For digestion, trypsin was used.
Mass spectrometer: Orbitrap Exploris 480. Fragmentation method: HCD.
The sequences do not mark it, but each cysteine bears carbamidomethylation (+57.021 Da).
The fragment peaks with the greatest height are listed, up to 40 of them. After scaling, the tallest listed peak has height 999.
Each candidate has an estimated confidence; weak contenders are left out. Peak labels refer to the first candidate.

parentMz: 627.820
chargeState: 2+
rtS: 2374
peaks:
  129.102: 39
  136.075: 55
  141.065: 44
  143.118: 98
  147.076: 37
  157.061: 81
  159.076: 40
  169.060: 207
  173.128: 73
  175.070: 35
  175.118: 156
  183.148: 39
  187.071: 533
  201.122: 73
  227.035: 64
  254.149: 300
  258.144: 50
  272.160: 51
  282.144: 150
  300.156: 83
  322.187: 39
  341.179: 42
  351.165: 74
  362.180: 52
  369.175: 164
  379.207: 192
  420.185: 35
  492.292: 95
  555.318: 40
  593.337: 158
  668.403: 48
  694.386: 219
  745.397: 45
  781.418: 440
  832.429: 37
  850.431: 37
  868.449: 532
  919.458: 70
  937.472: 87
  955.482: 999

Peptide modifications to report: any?
Negative.

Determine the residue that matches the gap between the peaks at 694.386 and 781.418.
They sit 87.032 apart, and that matches serine (S) (residue mass 87.032).

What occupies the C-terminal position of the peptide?
Arginine [R].

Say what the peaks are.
[(175.118, "y1+ +R"), (322.187, "y2+ +F"), (379.207, "y3+ +G"), (492.292, "y4+ +L"), (593.337, "y5+ +T"), (694.386, "y6+ +T"), (781.418, "y7+ +S"), (868.449, "y8+ +S"), (955.482, "y9+ +S"), (187.071, "b2+ +EG"), (300.156, "b3+ +I"), (362.180, "y3-NH3+"), (937.472, "y9-H2O+"), (169.060, "b2-H2O+"), (282.144, "b3-H2O+"), (369.175, "b4-H2O+"), (159.076, "a2+"), (272.160, "a3+"), (147.076, "int(SS-CO)"), (157.061, "int(SS-H2O)"), (173.128, "int(IS-CO)"), (175.070, "int(SS)"), (201.122, "int(IS)"), (258.144, "int(GIS)")]

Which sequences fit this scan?
EGISSSTTLGFR - 0.99